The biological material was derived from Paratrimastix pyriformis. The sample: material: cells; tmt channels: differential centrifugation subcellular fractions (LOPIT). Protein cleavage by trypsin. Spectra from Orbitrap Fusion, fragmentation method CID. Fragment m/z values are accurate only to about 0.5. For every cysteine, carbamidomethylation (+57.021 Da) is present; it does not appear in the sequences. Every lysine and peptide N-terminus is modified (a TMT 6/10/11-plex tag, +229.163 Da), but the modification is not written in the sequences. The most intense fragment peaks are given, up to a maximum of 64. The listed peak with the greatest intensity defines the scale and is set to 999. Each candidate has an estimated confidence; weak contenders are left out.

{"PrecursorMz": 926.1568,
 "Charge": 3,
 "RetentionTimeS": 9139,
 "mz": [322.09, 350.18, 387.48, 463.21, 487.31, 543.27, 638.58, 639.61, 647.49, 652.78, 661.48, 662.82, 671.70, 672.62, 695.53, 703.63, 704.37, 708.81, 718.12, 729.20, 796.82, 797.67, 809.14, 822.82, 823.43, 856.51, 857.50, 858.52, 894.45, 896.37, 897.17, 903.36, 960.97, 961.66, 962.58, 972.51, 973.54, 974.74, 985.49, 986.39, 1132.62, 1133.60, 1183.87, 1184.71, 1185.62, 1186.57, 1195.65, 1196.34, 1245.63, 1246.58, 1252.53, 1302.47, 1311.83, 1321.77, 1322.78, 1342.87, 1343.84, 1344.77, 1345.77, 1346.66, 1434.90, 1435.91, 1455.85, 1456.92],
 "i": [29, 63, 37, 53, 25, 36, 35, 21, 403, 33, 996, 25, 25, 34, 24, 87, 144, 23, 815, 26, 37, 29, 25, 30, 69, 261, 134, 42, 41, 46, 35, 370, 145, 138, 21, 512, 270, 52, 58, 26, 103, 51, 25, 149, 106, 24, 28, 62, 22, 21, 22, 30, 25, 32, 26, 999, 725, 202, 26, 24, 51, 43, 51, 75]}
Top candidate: IAQ[+0.9840]WQDPDHLPIFEPGLSDLVR [probable, 85%]; alternatively IAQWQ[+0.9840]DPDHLPIFEPGLSDLVR [unlikely, 5%]
Cleavages seen: 10 of 21 | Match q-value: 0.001 | Source protein: UDP-glucose 6-dehydrogenase (PAPYR_8989, A0ABQ8U9G9) | Neutral mass: 2775.449 Da
Interpreted peaks, taking the likeliest candidate:
b3 543.27
b9^2 661.48
b10^2 718.12
y8 856.51
y16^2 903.36
b14^2 or y17^2 960.97
b6 972.51
b6+i 973.54
y9 985.49
y9+i 986.39
y10 1132.62
y10+i 1133.60
b8 1184.71
b8+i 1185.62
b19^2 1195.65
y11 1245.63
y11+i 1246.58
b9 1321.77
b9+i 1322.78
y12 1342.87
y12+i 1343.84
y13 1455.85